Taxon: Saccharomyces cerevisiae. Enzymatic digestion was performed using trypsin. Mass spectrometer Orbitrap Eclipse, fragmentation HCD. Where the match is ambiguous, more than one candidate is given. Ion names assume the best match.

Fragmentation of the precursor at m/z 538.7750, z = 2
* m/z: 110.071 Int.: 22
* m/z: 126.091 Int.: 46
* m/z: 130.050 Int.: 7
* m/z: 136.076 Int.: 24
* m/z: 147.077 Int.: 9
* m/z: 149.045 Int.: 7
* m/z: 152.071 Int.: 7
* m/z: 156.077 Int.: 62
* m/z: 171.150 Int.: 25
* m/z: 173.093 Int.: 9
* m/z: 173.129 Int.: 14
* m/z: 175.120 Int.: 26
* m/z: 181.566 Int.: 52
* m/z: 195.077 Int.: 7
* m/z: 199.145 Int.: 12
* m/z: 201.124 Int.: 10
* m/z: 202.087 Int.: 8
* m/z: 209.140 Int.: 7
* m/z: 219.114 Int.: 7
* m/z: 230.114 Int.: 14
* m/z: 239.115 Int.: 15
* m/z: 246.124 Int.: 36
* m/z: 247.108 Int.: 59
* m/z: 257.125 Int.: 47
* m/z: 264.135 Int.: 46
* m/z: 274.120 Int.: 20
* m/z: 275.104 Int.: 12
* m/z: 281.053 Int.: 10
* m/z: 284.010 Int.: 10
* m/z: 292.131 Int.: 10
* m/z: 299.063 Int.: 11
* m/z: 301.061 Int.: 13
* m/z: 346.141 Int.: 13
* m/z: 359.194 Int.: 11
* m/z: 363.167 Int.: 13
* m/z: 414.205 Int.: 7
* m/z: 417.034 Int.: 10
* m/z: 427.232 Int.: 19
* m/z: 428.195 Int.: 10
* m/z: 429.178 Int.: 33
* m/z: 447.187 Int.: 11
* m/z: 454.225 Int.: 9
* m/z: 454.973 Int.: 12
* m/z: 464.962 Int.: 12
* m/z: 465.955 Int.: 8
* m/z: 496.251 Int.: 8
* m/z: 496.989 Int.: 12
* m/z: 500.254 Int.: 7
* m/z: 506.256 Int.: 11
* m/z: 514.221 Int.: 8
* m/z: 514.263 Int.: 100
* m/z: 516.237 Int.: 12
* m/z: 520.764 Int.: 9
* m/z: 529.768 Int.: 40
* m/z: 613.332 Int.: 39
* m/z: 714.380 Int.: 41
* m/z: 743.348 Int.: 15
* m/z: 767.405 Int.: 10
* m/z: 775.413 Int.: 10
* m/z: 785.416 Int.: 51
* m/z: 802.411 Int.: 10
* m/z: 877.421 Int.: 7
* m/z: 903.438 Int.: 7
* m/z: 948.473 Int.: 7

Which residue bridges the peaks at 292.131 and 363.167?
The residue matching the gap of 71.036 is alanine (A), residue mass 71.037.

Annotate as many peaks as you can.
y1 +H (156.077), y2 +T (257.125), y3 +K(+42.01) (427.232), y4 +S (514.263), y5 +V (613.332), y6 +T (714.380), y7 +A (785.416), y8 +Y (948.473), b2 +QY (292.131), b3 +A (363.167), y2-H2O (239.115), y4-H2O (496.251), y7-H2O (767.405), b2-H2O (274.120), b2-NH3 (275.104), b3-NH3 (346.141), b4-NH3 (447.187), b7-H2O (802.411), a2 (264.135), precursor-H2O^2 (529.768), internal-AT (173.093), internal-TV-CO (173.129), internal-TV (201.124), internal-SK(+42.01)T (359.194), immonium H (110.071), immonium K(ac)-NH3 (126.091), immonium Y (136.076)

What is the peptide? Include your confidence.
- QYATVSK(+42.01)TH, 0.99

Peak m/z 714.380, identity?
The identity of the m/z 714.380 peak is y6: the last 6 residues (TVSKTH), charge 1+.